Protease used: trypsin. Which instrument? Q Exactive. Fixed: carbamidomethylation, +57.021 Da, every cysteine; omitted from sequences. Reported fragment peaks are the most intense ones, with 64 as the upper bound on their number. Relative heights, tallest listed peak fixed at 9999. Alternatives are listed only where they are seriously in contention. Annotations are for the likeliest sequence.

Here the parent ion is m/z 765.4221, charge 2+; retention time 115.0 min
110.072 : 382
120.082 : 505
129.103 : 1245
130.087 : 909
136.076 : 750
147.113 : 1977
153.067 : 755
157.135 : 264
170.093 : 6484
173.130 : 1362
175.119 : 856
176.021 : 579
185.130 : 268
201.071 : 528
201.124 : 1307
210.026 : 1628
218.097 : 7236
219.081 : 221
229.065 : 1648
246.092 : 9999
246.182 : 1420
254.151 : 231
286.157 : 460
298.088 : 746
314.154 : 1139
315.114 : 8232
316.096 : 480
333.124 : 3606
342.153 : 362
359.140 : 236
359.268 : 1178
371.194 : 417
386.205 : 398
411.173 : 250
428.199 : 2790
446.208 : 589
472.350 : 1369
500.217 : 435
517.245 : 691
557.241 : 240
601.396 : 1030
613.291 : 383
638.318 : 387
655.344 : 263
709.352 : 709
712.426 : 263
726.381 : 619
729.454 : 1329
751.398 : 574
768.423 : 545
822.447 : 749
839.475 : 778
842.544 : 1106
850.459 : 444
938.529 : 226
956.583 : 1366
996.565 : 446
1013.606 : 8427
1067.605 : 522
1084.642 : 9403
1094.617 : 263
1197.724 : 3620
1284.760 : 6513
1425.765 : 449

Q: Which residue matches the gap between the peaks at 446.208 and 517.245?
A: Spacing 71.037 -> alanine (A), residue mass 71.037.

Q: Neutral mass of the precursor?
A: 1528.830 Da. Working: subtract the proton mass 1.00728 from the m/z, then multiply by 2.

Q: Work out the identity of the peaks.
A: 147.113: y1+; 246.182: y2+; 359.268: y3+; 472.350: y4+; 601.396: y5+; 729.454: y6+; 842.544: y7+; 956.583: y8+; 1013.606: y9+; 1084.642: y10+; 1197.724: y11+; 1284.760: y12+; 246.092: b2+; 333.124: b3+; 446.208: b4+; 517.245: b5+; 129.103: y1-H2O+; 130.087: y1-NH3+; 712.426: y6-NH3+; 1067.605: y10-NH3+; 229.065: b2-NH3+; 315.114: b3-H2O+; 316.096: b3-NH3+; 428.199: b4-H2O+; 500.217: b5-NH3+; 557.241: b6-NH3+; 218.097: a2+; 157.135: internal-LA-CO; 173.130: internal-SL-CO; 185.130: internal-LA; 201.071: internal-MS-H2O; 201.124: internal-SL; 219.081: internal-MS; 371.194: internal-LQE

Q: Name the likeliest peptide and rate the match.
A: NMSLAGNLQELLVK (99%)

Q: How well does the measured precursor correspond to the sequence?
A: Error +0.9 ppm vs. calculated m/z 765.4214.